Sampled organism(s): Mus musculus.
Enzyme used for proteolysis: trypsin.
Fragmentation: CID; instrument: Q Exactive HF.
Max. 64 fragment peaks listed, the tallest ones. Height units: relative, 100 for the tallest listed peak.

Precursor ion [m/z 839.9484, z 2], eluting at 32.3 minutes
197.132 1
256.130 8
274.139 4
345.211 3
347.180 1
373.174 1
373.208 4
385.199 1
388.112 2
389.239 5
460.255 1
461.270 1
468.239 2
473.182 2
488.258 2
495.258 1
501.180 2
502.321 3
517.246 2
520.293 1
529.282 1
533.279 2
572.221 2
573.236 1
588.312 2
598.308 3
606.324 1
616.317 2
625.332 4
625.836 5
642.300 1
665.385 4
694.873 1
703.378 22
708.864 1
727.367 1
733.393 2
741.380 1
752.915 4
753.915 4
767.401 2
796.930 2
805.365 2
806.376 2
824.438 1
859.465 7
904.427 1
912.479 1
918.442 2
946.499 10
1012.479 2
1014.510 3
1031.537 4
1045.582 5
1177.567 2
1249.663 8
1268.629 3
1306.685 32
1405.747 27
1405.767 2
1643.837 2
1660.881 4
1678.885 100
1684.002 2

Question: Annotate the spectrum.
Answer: 256.130 (b3-H2O) | 274.139 (b3) | 345.211 (a4) | 373.208 (b4) | 389.239 (y3) | 502.321 (y4) | 588.312 (y9-NH3^2+) | 616.317 (b7-H2O) | 625.332 (y10^2+) | 625.836 (y10^2+ isotope) | 665.385 (y5) | 694.873 (y12-NH3^2+) | 703.378 (y12^2+) | 733.393 (b8) | 752.915 (y13^2+) | 859.465 (y6) | 946.499 (y7) | 1014.510 (b10) | 1045.582 (y8) | 1177.567 (b11) | 1249.663 (y10) | 1306.685 (y11) | 1405.747 (y12) | 1678.885 (precursor)

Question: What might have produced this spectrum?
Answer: SSVVGGFVSH(cam)YLLEK
Chance of being right: 90%

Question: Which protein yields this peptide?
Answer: Unconventional myosin-VI (Myo6, Q64331), residues 218 to 232.